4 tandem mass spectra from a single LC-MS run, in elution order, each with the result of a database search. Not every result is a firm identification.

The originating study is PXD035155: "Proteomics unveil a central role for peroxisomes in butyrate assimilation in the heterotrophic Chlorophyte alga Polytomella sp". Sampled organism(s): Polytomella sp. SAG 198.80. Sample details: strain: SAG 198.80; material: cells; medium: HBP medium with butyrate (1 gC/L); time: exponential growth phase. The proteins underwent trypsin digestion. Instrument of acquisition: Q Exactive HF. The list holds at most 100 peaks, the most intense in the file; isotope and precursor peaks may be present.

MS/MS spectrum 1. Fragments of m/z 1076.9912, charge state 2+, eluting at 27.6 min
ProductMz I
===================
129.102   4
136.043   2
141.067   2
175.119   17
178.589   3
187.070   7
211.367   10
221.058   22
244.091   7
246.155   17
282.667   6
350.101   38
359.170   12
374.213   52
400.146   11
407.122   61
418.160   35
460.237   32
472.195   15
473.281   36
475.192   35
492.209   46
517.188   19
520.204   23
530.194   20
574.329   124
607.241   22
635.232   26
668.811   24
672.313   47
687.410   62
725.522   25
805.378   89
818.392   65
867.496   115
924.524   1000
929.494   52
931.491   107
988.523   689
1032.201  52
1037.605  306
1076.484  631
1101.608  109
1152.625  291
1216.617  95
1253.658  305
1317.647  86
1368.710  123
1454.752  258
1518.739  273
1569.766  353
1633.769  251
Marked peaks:
175.119 y1
246.155 y2
374.213 y3
473.281 y4
574.329 y5
687.410 y6
931.491 y8
988.523 y9
1101.608 y10
1216.617 y11
1518.739 y14
1633.769 y15
221.058 b2
350.101 b3
407.122 b4
520.204 b5
635.232 b6
867.496 y8-CH4SO
924.524 y9-CH4SO
1037.605 y10-CH4SO
1454.752 y14-CH4SO
136.043 a1
492.209 a5
607.241 a6
244.091 int. GEG
Proposed peptide: M[Dioxidation]GEGLDSNTDIGPM[Oxidation]ITVQAR
Probability: 85%
Other candidates: something unlisted [15%]
Calculated monoisotopic mass: 2151.9776 Da | Explained intensity: 61% | Cleavages seen: 15 of 19 | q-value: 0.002 | Source protein: methylmalonate-semialdehyde dehydrogenase (CoA acylating) (PPAR00522_LOCUS416, A0A7S0UIT6)

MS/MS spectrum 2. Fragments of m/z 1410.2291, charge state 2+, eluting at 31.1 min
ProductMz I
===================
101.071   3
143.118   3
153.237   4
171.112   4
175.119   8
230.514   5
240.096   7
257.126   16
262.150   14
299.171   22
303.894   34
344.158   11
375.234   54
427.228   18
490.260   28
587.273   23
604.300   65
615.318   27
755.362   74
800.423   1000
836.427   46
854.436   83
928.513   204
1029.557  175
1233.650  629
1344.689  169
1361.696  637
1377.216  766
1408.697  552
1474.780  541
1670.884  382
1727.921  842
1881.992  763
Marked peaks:
175.119 y1
262.150 y2
375.234 y3
490.260 y4
604.300 y5
800.423 y7
928.513 y8
1029.557 y9
1233.650 y11
1361.696 y12
1474.780 y13
1670.884 y15
1727.921 y16
171.112 b2
299.171 b3
427.228 b4
615.318 b6
587.273 y5-NH3
1344.689 y12-NH3
755.362 b8-H2O
854.436 b9-H2O
143.118 a2
1377.216 precursor-CH4SO^2+
101.071 immonium Q
Proposed peptide: AVQQSTGTVAM[Oxidation]GPVIQGFTKPVNDLSR as its M+2 isotope
Probability: 99%
Calculated monoisotopic mass: 2816.4491 Da | Explained intensity: 80% | Cleavages seen: 17 of 26 | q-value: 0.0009 | Source protein: Phosphate acetyltransferase (PPAR00522_LOCUS16379, A0A7S0VCB8)

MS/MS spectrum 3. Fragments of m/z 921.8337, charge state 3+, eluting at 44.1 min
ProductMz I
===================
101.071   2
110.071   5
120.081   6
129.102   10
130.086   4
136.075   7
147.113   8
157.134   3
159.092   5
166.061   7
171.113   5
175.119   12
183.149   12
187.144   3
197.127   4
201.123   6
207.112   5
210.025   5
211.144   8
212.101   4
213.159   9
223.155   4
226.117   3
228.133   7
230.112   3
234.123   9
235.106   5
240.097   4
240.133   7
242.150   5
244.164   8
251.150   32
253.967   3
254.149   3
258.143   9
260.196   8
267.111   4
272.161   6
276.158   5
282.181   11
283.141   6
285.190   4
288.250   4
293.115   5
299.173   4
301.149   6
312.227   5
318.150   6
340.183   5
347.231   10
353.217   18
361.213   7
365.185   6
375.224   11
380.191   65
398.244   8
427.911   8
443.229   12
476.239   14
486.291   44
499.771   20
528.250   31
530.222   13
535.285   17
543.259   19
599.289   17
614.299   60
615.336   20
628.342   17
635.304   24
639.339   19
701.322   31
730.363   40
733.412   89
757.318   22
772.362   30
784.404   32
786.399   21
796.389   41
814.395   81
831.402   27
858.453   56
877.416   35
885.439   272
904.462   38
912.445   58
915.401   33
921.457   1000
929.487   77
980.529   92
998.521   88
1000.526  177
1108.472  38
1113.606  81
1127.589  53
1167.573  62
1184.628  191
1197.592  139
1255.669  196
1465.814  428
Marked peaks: no ion series assigned
Proposed peptide: no confident match

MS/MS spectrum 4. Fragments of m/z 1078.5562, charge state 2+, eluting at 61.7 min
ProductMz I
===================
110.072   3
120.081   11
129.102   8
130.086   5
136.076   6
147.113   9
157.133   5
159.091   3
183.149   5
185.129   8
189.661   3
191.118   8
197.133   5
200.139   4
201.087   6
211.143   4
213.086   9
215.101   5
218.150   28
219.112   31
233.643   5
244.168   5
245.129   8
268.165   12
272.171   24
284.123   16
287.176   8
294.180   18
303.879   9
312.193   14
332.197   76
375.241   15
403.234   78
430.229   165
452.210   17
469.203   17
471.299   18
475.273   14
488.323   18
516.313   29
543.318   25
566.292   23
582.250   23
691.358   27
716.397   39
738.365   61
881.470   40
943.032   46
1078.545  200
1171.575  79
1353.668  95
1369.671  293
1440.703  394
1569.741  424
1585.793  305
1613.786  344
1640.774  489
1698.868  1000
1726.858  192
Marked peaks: no ion series assigned
Proposed peptide: unidentified